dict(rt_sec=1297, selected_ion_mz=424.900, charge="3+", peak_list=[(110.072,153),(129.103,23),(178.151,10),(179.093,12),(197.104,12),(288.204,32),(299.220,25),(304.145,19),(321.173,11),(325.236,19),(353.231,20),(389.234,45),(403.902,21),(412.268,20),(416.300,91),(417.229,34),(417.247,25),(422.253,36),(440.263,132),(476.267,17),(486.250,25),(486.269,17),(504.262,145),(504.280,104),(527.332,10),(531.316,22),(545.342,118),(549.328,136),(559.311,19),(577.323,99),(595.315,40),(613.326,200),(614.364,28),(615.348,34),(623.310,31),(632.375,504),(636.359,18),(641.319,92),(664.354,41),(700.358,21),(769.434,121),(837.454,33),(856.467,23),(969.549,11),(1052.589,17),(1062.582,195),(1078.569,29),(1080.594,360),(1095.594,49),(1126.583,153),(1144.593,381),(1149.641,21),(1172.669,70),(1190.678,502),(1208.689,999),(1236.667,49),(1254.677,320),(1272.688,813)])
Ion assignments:
- imm(H), 110.072
- y1-H2O, 129.103
- b2, 304.145
- b3-CH4SO, 353.231
- a3, 389.234
- y3, 416.300
- b3, 417.229
- b4-CH4SO, 440.263
- a4, 476.267
- b4-H2O, 486.250
- internal SELR, 486.269
- b4, 504.262
- y4-H2O, 527.332
- y4, 545.342
- b5-CH4SO, 577.323
- a5, 613.326
- y5-H2O, 614.364
- y5-NH3, 615.348
- b5-H2O, 623.310
- y5, 632.375
- b5, 641.319
- b6-CH4SO, 664.354
- y6, 769.434
- y7, 856.467
- y8, 969.549
- y9-CH4SO, 1052.589
- b9-CH4SO, 1062.582
- b9, 1126.583
- p, 1272.688
ID: RM(ox)ISHSELRK
Estimated confidence: 0.99
Modifications: oxidation on M2 | Formula: C52H93N19O16S | Intensity explained: 49% | Bond coverage: 7 of 9 | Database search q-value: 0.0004 | From protein: Putative phosphoserine phosphatase-like protein (PSPHP1, O15172) | Protein positions: 24-33 | Species: Homo sapiens | Observed mass: 1271.678 Da

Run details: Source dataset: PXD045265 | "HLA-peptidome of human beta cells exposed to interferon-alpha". Sampled organism(s): Homo sapiens. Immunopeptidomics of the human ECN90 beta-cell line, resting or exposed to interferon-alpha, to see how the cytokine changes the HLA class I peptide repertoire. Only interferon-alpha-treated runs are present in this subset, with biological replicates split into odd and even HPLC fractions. Conditions of this sample: strain: ECN90 beta-cell line; material: pancreatic beta cells; treatment: interferon-alpha; fraction: even HPLC fractions pool. Digestion protocol: none (no protease). What were the spectra measured on? Q Exactive HF.